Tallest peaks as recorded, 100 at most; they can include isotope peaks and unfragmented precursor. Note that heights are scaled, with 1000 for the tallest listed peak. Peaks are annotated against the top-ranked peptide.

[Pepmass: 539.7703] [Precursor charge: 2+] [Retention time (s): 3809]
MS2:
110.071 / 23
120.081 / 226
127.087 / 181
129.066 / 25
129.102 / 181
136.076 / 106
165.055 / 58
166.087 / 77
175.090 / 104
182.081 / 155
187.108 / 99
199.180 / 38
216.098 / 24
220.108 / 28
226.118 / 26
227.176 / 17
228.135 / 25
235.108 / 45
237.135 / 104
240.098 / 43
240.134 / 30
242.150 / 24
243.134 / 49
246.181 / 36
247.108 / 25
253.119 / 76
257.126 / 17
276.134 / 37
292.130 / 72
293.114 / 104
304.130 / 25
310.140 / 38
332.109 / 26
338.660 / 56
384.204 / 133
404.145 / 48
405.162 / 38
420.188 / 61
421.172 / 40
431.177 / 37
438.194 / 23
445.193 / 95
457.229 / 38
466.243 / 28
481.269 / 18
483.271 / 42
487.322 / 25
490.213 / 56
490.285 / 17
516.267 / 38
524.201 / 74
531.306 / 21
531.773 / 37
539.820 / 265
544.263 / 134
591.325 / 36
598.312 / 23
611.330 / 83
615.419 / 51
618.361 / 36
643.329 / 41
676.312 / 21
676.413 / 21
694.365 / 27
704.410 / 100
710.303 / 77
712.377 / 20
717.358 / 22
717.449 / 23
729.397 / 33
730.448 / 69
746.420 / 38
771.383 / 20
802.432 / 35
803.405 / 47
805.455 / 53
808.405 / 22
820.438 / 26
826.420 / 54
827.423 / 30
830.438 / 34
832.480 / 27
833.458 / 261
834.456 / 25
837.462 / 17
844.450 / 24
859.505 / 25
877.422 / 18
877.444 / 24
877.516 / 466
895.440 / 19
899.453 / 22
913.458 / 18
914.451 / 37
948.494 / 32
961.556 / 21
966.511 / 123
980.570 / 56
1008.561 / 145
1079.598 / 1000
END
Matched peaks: 166.09: y1 +F, 253.12: y2 +S, 237.14: b2 +VH, 384.20: b3 +F, 483.27: b4 +V, 611.33: b5 +Q, 712.38: b6 +T, 826.42: b7 +N, 913.46: b8 +S, 457.23: b8^2, 235.11: y2-H2O, 694.37: b6-H2O, 808.41: b7-H2O, 895.44: b8-H2O, 110.07: imm(H), 120.08: imm(F), 827.42: b7 M+1
Peptide call: VHFVQTNSF, probability 99%
Modified residues: none
Formula: C50H71N13O14
Precursor error: +1.6 ppm
Explained intensity: 15%
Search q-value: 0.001
Organism: Homo sapiens

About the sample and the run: The biological source of the sample is Homo sapiens. The spectra come from peptides that were not subjected to protease digestion. MS instrument: Orbitrap Ascend.